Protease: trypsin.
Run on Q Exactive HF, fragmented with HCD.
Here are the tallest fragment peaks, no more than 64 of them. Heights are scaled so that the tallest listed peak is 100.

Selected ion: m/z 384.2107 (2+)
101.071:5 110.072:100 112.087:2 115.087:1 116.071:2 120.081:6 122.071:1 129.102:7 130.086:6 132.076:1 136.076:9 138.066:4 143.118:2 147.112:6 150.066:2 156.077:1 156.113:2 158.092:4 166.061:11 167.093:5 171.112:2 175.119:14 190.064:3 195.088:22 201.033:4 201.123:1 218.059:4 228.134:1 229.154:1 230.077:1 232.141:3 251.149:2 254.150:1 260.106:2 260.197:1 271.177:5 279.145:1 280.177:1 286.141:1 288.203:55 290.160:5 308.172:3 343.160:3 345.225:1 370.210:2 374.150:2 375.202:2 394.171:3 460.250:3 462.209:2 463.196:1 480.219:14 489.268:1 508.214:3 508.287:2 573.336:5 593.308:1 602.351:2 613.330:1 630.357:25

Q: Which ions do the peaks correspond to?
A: 175.119: y1, 288.203: y2, 460.250: y4, 573.336: y5, 630.357: y6, 195.088: b2, 308.172: b3, 480.219: b5, 593.308: b6, 158.092: y1-17, 271.177: y2-17, 613.330: y6-17, 290.160: b3-18, 462.209: b5-18, 167.093: a2, 280.177: a3, 375.202: precursor-18^2+, 143.118: internal GI-28, 171.112: internal GI, 228.134: internal GIG, 286.141: internal IGD, 343.160: internal GIGD, 110.072: immonium H, 112.087: immonium R-17

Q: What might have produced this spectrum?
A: HGIGDLR (confidence 99%)